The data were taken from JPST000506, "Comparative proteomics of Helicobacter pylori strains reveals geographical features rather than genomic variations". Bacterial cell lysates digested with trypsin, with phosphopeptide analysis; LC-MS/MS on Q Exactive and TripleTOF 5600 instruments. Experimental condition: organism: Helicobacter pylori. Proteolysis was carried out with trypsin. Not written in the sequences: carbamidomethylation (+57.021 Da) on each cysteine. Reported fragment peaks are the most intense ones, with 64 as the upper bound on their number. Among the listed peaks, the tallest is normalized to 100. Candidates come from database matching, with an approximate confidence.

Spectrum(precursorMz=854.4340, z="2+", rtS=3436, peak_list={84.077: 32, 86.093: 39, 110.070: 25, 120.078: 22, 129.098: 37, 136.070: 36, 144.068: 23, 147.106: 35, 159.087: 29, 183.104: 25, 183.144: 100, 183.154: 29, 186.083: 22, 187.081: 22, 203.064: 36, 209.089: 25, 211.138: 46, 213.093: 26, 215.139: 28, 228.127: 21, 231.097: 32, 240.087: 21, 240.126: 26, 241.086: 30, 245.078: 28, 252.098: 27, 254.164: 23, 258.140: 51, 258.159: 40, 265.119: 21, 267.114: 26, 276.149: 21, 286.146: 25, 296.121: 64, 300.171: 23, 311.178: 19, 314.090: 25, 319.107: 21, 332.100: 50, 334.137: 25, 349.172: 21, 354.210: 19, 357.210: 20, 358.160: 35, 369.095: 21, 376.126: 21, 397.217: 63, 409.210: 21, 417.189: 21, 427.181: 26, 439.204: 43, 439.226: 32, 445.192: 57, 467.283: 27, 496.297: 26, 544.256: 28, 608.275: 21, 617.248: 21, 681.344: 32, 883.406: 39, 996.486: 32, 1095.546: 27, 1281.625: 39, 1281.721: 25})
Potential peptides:
  DTPIWVLSDEIYEK [50%]
  DTPIWVISDEIYEK [50%]
Labelled peaks under the best match:
y(2) +EK	276.149
y(3) +Y	439.226
y(5) +EI	681.344
y(7) +SD	883.406
y(8) +L	996.486
y(9) +V	1095.546
y(10) +W	1281.625
y(2)-H2O	258.140
b(3)-H2O	296.121
b(4)-H2O	409.210
a(3)	286.146